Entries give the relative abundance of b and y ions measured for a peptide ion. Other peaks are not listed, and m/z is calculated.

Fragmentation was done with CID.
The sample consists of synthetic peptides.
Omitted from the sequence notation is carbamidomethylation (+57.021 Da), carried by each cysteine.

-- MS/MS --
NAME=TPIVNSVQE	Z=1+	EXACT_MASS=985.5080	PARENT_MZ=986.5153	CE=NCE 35
|| mz || Intensity || label ||
|| 276.119 || 31 || y2+ ||
|| 312.192 || 77 || b3+ ||
|| 411.260 || 215 || b4+ ||
|| 462.219 || 61 || y4+ ||
|| 525.303 || 430 || b5+ ||
|| 576.262 || 353 || y5+ ||
|| 612.335 || 415 || b6+ ||
|| 675.331 || 584 || y6+ ||
|| 711.404 || 938 || b7+ ||
|| 788.415 || 46 || y7+ ||
|| 839.462 || 999 || b8+ ||
|| 885.468 || 92 || y8+ ||

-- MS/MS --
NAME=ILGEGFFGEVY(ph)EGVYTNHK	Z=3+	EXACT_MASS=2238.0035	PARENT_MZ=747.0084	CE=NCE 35
|| mz || Intensity || label ||
|| 227.175 || 20 || b2+ ||
|| 413.239 || 10 || b4+ ||
|| 499.262 || 10 || y4+ ||
|| 595.748 || 10 || y9++ ||
|| 617.329 || 20 || b6+ ||
|| 645.282 || 10 || y10++ ||
|| 662.326 || 40 || y5+ ||
|| 709.803 || 90 || y11++ ||
|| 738.314 || 170 || y12++ ||
|| 764.398 || 10 || b7+ ||
|| 811.848 || 80 || y13++ ||
|| 818.416 || 20 || y7+ ||
|| 821.419 || 10 || b8+ ||
|| 885.382 || 70 || y14++ ||
|| 913.893 || 190 || y15++ ||
|| 947.458 || 30 || y8+ ||
|| 950.462 || 10 || b9+ ||
|| 1006.925 || 999 || y17++ ||
|| 1049.530 || 10 || b10+ ||
|| 1063.467 || 90 || y18++ ||

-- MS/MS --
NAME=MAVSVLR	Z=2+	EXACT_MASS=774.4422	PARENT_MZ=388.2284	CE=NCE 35
|| mz || Intensity || label ||
|| 175.119 || 290 || y1+ ||
|| 203.085 || 440 || b2+ ||
|| 287.190 || 60 || y5++ ||
|| 288.203 || 70 || y2+ ||
|| 302.153 || 230 || b3+ ||
|| 474.303 || 519 || y4+ ||
|| 488.254 || 30 || b5+ ||
|| 573.372 || 999 || y5+ ||
|| 601.338 || 20 || b6+ ||
|| 644.409 || 280 || y6+ ||

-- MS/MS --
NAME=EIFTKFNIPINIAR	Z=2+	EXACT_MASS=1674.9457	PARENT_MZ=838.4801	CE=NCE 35
|| mz || Intensity || label ||
|| 243.134 || 30 || b2+ ||
|| 359.240 || 60 || y3+ ||
|| 390.202 || 30 || b3+ ||
|| 455.777 || 30 || y8++ ||
|| 473.283 || 120 || y4+ ||
|| 491.250 || 70 || b4+ ||
|| 586.367 || 70 || y5+ ||
|| 593.359 || 70 || y10++ ||
|| 619.345 || 40 || b5+ ||
|| 643.883 || 60 || y11++ ||
|| 683.420 || 999 || y6+ ||
|| 715.906 || 20 || b12++ ||
|| 717.417 || 430 || y12++ ||
|| 751.424 || 70 || b13++ ||
|| 766.413 || 120 || b6+ ||
|| 773.959 || 30 || y13++ ||
|| 796.504 || 130 || y7+ ||
|| 880.456 || 90 || b7+ ||
|| 910.547 || 280 || y8+ ||
|| 993.540 || 300 || b8+ ||
|| 1057.615 || 599 || y9+ ||
|| 1090.593 || 10 || b9+ ||
|| 1185.710 || 70 || y10+ ||
|| 1203.677 || 40 || b10+ ||
|| 1286.758 || 30 || y11+ ||
|| 1317.720 || 30 || b11+ ||
|| 1430.804 || 30 || b12+ ||
|| 1433.826 || 30 || y12+ ||
|| 1501.841 || 30 || b13+ ||

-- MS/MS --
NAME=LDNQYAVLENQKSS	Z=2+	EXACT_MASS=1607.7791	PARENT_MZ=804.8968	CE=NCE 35
|| mz || Intensity || label ||
|| 321.177 || 157 || y3+ ||
|| 343.161 || 43 || b3+ ||
|| 449.235 || 114 || y4+ ||
|| 471.220 || 157 || b4+ ||
|| 563.278 || 842 || y5+ ||
|| 569.791 || 57 || y10++ ||
|| 633.820 || 29 || y11++ ||
|| 634.283 || 371 || b5+ ||
|| 690.841 || 214 || y12++ ||
|| 692.321 || 999 || y6+ ||
|| 705.320 || 357 || b6+ ||
|| 708.859 || 71 || b12++ ||
|| 748.355 || 57 || y13++ ||
|| 752.376 || 785 || b13++ ||
|| 904.473 || 828 || y8+ ||
|| 917.473 || 442 || b8+ ||
|| 975.511 || 913 || y9+ ||
|| 1046.515 || 500 || b9+ ||
|| 1138.574 || 485 || y10+ ||
|| 1160.558 || 114 || b10+ ||
|| 1266.632 || 71 || y11+ ||
|| 1288.617 || 257 || b11+ ||
|| 1380.675 || 29 || y12+ ||
|| 1416.712 || 43 || b12+ ||